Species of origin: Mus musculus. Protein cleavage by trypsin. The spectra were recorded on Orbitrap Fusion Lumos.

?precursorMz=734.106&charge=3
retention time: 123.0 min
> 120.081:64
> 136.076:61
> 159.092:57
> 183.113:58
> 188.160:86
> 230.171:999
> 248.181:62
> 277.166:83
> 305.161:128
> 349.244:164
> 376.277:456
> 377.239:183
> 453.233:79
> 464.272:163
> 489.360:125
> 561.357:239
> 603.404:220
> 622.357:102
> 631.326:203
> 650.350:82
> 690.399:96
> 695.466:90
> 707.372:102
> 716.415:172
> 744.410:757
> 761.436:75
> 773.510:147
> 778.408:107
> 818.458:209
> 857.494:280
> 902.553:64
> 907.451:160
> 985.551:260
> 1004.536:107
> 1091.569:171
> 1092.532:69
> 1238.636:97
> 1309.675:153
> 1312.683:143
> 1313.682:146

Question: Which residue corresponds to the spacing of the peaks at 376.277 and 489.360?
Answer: A gap of 113.083 fits leucine or isoleucine (L/I), residue mass 113.084.

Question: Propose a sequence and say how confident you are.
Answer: [+229.1629]-TGEGGLLQVTLEGINLK[+229.1629]
Estimated confidence: 0.99

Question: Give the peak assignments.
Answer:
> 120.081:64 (n/a)
> 136.076:61 (n/a)
> 159.092:57 (n/a)
> 183.113:58 (n/a)
> 188.160:86 (n/a)
> 230.171:999 (whole tag)
> 248.181:62 (n/a)
> 277.166:83 (n/a)
> 305.161:128 (n/a)
> 349.244:164 (n/a)
> 376.277:456 (y1)
> 377.239:183 (n/a)
> 453.233:79 (n/a)
> 464.272:163 (n/a)
> 489.360:125 (y2)
> 561.357:239 (n/a)
> 603.404:220 (y3)
> 622.357:102 (n/a)
> 631.326:203 (b5)
> 650.350:82 (n/a)
> 690.399:96 (n/a)
> 695.466:90 (n/a)
> 707.372:102 (n/a)
> 716.415:172 (a6)
> 744.410:757 (b6)
> 761.436:75 (n/a)
> 773.510:147 (y5)
> 778.408:107 (n/a)
> 818.458:209 (n/a)
> 857.494:280 (b7)
> 902.553:64 (y6)
> 907.451:160 (n/a)
> 985.551:260 (b8)
> 1004.536:107 (n/a)
> 1091.569:171 (n/a)
> 1092.532:69 (n/a)
> 1238.636:97 (n/a)
> 1309.675:153 (n/a)
> 1312.683:143 (n/a)
> 1313.682:146 (n/a)

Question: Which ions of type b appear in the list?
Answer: b5, b6, b7 and b8.